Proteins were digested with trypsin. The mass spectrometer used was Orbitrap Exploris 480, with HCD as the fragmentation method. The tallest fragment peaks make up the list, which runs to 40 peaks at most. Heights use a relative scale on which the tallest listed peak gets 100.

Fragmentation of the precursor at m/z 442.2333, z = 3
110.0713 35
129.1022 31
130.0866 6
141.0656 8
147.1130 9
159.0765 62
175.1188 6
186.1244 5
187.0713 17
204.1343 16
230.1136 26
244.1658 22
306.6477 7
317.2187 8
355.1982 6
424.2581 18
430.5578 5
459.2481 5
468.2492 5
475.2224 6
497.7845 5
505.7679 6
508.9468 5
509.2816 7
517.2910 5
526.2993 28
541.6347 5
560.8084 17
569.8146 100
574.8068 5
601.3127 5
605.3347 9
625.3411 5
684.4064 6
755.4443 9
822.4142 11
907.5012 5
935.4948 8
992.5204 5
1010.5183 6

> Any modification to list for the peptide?
None to report.

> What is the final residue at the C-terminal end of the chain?
K, that is, lysine.

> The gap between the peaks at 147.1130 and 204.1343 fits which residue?
A residue mass of 57.0215, that of glycine (G), matches the observed gap of 57.0213.

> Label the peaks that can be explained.
147.1130 is y1 +K | 204.1343 is y2 +G | 317.2187 is y3 +L | 497.7845 is y8(2+) | 526.2993 is y9(2+) +G | 569.8146 is y10(2+) +S | 605.3347 is y11(2+) +A | 187.0713 is b2 +DA | 129.1022 is y1-H2O | 130.0866 is y1-NH3 | 186.1244 is y2-H2O | 517.2910 is y9-H2O(2+) | 560.8084 is y10-H2O(2+) | 159.0765 is a2

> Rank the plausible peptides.
DASGYRTEKLGK
Conf.: 0.99
Also possible: none

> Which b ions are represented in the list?
b2.

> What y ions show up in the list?
y1, y2, y3, y8, y9, y10 and y11.

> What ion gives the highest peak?
The ion at m/z 569.8146 is y10(2+), corresponding to the last 10 residues (SGYRTEKLGK), charge 2+.

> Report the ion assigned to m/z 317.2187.
m/z 317.2187, ion y3, the last 3 residues (LGK), charge 1+.